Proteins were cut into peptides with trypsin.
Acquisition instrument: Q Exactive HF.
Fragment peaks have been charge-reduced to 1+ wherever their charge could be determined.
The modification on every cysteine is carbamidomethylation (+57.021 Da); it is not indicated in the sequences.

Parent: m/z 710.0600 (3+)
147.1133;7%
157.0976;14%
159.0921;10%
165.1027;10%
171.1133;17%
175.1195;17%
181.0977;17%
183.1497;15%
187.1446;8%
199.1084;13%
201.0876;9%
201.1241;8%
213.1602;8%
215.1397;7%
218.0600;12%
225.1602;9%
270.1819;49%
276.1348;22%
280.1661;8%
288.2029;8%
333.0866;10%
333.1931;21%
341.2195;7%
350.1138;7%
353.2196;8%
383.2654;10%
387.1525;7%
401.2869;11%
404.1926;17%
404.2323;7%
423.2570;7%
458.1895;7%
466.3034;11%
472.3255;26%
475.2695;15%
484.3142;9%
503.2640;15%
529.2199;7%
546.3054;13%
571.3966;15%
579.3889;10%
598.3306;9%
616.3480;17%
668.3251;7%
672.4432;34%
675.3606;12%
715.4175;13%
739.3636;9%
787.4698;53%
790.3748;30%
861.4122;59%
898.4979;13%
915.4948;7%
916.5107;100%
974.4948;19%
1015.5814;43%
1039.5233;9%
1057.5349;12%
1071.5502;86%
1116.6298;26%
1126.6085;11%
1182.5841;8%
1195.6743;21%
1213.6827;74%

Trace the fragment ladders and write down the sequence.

The precursor appears at m/z 710.0600 with charge 3+; its neutral mass is 2127.158 Da.

Start at 19.018 (water plus a proton) and follow the y series from the C-terminus:
y1 175.1195: +156.1017 = R
y2 288.2029: +113.0834 = L/I
y3 401.2869: +113.0840 = L/I
y4 472.3255: +71.0386 = A
y5 571.3966: +99.0711 = V
y6 672.4432: +101.0466 = T
y7 787.4698: +115.0266 = D
y8 916.5107: +129.0409 = E
y9 1015.5814: +99.0707 = V
y10 1116.6298: +101.0484 = T
y11 1213.6827: +97.0529 = P
What is left from the last y ion to MH+: 914.48 = an unassigned stretch

The b series goes from the N-terminus, and its starting value is a proton (1.007):
b2 276.1348: +275.1275 = a gap (could be F + Q, or K + M(+15.99), in either order)
b3 404.1926: +128.0578 = Q
b4 503.2640: +99.0714 = V
b5 616.3480: +113.0840 = L/I
b6 715.4175: +99.0695 = V
b8 915.4948: +200.0773 = a gap (could be A + E, in either order)

So far the sequence reads (275.1275 Da)QVLV(200.0773 Da)PTVEDTVALLR, with masses in place of the unread parts. Each L may be isoleucine.

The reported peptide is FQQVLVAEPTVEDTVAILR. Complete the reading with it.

275.1275: FQ, 275.127 by calculation
200.0773: AE, 200.080 by calculation
Peptide mass: 2127.158 Da (calculated).

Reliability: very strong, 99%
Annotation:
171.1133,VA internal
175.1195,y1
181.0977,PT-H2O internal
199.1084,PT internal
201.0876,AE internal
201.1241,TV internal
213.1602,VL internal
276.1348,b2
288.2029,y2
341.2195,QVL internal
383.2654,VLVA internal
401.2869,y3
404.1926,b3
472.3255,y4
475.2695,a4
503.2640,b4
571.3966,y5
598.3306,b5-H2O
616.3480,b5
672.4432,y6
715.4175,b6
787.4698,y7
898.4979,y8-H2O
915.4948,b8
916.5107,y8
1015.5814,y9
1116.6298,y10
1195.6743,y11-H2O
1213.6827,y11